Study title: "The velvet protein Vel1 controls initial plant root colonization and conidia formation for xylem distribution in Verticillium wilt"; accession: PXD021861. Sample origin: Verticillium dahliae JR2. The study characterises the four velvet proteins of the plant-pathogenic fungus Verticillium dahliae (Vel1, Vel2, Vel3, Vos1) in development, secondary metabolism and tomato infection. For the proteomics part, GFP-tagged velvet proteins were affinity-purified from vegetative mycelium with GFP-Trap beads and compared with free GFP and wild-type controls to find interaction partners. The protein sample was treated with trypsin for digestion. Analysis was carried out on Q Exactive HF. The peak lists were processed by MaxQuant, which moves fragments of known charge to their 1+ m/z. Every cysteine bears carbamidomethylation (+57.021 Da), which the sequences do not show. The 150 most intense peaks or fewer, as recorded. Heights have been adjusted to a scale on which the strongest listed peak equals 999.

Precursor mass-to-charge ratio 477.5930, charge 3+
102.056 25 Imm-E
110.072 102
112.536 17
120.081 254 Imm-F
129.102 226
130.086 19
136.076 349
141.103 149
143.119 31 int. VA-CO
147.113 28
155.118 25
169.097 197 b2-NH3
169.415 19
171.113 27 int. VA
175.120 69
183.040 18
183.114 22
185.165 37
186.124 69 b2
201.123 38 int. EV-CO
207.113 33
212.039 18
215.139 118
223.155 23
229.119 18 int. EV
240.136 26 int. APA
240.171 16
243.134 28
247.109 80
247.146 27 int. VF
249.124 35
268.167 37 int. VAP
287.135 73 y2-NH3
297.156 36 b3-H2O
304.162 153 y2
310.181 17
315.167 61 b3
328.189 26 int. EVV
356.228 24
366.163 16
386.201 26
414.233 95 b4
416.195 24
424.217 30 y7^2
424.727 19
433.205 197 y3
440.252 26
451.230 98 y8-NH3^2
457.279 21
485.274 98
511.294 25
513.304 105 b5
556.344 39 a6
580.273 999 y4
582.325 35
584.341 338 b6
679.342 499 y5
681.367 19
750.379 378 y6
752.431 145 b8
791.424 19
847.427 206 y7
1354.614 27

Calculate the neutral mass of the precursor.
Evaluating 3 × (m/z − 1.00728) gives 1429.757 Da.

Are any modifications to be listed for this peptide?
Negative.

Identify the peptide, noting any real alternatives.
GKEVVAPAVFERE
Conf.: 99%

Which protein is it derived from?
UDP-N-acetylglucosamine diphosphorylase (BJF96_g807, A0A2J8F5S4), residues 496 to 508.

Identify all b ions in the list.
b2, b3, b4, b5, b6 and b8.

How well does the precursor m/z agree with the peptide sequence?
Error in ppm: +0.4 (calculated m/z 477.5928).